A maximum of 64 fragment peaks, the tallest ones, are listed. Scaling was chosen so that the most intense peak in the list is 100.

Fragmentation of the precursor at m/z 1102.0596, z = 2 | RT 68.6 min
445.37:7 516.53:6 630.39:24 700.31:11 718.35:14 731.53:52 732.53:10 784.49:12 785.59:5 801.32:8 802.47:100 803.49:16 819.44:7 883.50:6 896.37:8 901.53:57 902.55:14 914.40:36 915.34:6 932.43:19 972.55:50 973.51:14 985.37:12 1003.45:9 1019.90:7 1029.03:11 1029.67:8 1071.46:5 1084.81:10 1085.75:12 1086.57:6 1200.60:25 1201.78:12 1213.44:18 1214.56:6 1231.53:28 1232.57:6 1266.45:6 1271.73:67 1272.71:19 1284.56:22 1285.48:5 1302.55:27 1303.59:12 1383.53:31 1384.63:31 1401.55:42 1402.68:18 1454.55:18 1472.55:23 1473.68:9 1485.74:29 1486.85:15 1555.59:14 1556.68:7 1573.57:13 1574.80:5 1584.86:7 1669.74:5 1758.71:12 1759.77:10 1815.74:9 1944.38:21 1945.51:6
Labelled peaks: 445.37: y4 | 516.53: y5 | 630.39: y6 | 731.53: y7 | 802.47: y8 | 901.53: y9 | 972.55: y10 | 1085.75: y11 | 1200.60: y12 | 1271.73: y13 | 1384.63: y14 | 1485.74: y15 | 1584.86: y16 | 718.35: b7 | 819.44: b8 | 932.43: b9 | 1003.45: b10 | 1231.53: b12 | 1302.55: b13 | 1401.55: b14 | 1472.55: b15 | 1573.57: b16 | 1758.71: b18 | 1815.74: b19 | 883.50: y9-H2O | 700.31: b7-H2O | 801.32: b8-H2O | 914.40: b9-H2O | 985.37: b10-H2O | 1213.44: b12-H2O | 1284.56: b13-H2O | 1383.53: b14-H2O | 1669.74: b17-H2O | 732.53: y7 isotope | 803.49: y8 isotope | 902.55: y9 isotope | 915.34: b9-H2O isotope | 973.51: y10 isotope | 1086.57: y11 isotope | 1201.78: y12 isotope | 1214.56: b12-H2O isotope | 1232.57: b12 isotope | 1272.71: y13 isotope | 1285.48: b13-H2O isotope | 1303.59: b13 isotope | 1402.68: b14 isotope | 1473.68: b15 isotope | 1486.85: y15 isotope | 1759.77: b18 isotope
Ranking:
#1 SGETEDVTIADIAVATNAGQIK	confident, 99%
Elemental formula: C92H155N25O37 | Precursor mass error: +1.4 ppm | Bond coverage: 14 of 21 | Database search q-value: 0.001 | Observed mass: 2202.105 Da

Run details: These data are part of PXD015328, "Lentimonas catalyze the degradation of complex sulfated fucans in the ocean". Experimental condition: organism: Lentimonas sp; material: cells; extract: soluble proteins, in-gel tryptic digest. Enzymatic digestion was performed using trypsin. Data were collected with CID fragmentation on LTQ Orbitrap. Fragment m/z values are accurate only to about 0.5.